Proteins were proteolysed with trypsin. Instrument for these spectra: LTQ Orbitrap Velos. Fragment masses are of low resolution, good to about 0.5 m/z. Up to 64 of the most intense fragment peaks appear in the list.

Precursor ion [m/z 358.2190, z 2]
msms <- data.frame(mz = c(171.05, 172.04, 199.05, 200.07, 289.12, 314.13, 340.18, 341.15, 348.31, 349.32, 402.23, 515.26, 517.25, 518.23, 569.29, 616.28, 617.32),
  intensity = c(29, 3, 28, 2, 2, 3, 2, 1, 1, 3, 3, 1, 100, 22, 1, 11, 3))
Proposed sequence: VVDLAAK [highly likely]; else VVDGVVK [less likely]
PTMs: none
Chemical formula: C32H58N8O10
Theoretical neutral mass: 714.4276 Da
Mass error: -5.8 ppm
Matched intensity: 95%
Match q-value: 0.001
Observed mass: 714.423 Da
Stretches of unproven order: none
Peak labels for the leading candidate:
m/z 171.05: a2
m/z 199.05: b2
m/z 289.12: y3
m/z 314.13: b3
m/z 349.32: p-18(2+)
m/z 402.23: y4
m/z 517.25: y5
m/z 518.23: y5 M+1
m/z 569.29: b6
m/z 616.28: y6
m/z 617.32: y6 M+1